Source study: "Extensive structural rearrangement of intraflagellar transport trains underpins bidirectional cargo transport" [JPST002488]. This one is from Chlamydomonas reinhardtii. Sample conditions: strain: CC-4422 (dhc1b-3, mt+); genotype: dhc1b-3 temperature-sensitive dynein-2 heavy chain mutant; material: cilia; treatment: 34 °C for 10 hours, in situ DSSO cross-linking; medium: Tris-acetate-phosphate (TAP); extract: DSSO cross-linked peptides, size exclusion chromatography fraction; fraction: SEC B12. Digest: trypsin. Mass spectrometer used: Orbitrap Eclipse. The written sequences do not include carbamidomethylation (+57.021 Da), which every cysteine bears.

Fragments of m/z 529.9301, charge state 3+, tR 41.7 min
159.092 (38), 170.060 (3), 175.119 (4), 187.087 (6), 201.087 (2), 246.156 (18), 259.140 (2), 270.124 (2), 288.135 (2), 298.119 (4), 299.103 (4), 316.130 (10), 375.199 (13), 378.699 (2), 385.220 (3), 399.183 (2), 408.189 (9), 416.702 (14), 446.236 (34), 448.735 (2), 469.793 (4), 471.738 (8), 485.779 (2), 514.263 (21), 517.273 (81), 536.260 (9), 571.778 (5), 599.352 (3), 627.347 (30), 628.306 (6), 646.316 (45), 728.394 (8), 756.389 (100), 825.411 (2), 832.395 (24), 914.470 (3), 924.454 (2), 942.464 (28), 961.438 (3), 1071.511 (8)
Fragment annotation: 175.12 -> y1 +R, 246.16 -> y2 +A, 375.20 -> y3 +E, 446.24 -> y4 +A, 517.27 -> y5 +A, 259.14 -> y5++, 646.32 -> y6 +E, 832.40 -> y7 +W, 416.70 -> y7++, 961.44 -> y8 +E, 385.22 -> b3 +RVE, 514.26 -> b4 +E, 627.35 -> b5 +L, 756.39 -> b6 +E, 378.70 -> b6++, 942.46 -> b7 +W, 471.74 -> b7++, 1071.51 -> b8 +E, 536.26 -> b8++, 571.78 -> b9++ +A, 628.31 -> y6-H2O, 408.19 -> y7-NH3++, 924.45 -> b7-H2O, 599.35 -> a5, 728.39 -> a6, 914.47 -> a7, 201.09 -> EA internal, 288.14 -> EW-CO internal, 298.12 -> EW-H2O internal, 316.13 -> EW internal, 159.09 -> imm(W)
Best hit: RVEELEWEAAEAR
Probability correct: 99%
Other contenders: nothing close
PTMs: none; Elemental formula: C68H106N20O24; Theoretical neutral mass: 1586.7689 Da; Precursor mass error: -0.3 ppm; Explained intensity: 95%; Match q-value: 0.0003; Measured neutral mass: 1586.768 Da; Residues whose order the peaks leave open: R1-E3